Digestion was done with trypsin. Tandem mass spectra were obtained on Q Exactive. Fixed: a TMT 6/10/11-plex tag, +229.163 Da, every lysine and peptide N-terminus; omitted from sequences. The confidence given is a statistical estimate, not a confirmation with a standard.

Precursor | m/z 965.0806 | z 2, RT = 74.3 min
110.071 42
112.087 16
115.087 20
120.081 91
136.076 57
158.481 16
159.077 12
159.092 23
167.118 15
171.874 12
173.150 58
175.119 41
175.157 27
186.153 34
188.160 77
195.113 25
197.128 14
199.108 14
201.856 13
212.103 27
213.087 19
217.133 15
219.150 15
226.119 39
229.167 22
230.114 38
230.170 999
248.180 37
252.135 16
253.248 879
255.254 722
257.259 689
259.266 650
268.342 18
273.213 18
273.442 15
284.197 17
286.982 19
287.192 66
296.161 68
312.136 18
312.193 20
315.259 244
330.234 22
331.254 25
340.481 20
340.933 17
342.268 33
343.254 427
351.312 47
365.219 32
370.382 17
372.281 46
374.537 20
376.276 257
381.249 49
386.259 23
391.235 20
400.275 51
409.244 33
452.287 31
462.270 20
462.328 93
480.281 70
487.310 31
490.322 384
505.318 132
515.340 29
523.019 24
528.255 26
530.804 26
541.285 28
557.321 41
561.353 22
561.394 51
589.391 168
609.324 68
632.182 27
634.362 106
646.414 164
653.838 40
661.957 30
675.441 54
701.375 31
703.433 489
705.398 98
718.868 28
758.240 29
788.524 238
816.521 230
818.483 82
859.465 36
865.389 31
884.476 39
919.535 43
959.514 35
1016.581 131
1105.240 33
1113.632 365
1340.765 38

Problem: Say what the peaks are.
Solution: 376.276: y1 | 505.318: y2 | 634.362: y3 | 705.398: y4 | 818.483: y5 | 919.535: y6 | 1016.581: y7 | 1113.632: y8 | 557.321: y8(2+) | 1340.765: y11 | 343.254: b1 | 490.322: b2 | 589.391: b3 | 646.414: b4 | 703.433: b5 | 816.521: b6 | 487.310: y2-H2O | 315.259: a1 | 462.328: a2 | 561.394: a3 | 675.441: a5 | 788.524: a6 | 296.161: int(PPT) | 312.193: int(PTL) | 365.219: int(GLPP) | 409.244: int(LPPT) | 480.281: int(PPTLA) | 609.324: int(PPTLAE) | 120.081: Imm-F | 230.170: cleaved tag

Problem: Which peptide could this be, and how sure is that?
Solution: IFVGGLPPTLAEEK - firm

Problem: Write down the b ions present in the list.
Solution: b1, b2, b3, b4, b5 and b6.

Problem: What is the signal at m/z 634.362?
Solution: At m/z 634.362 the ion is y3, which denotes the last 3 residues (EEK), charge 1+.

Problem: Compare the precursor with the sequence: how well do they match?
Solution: Theoretical m/z 965.0767; mass error +4.0 ppm.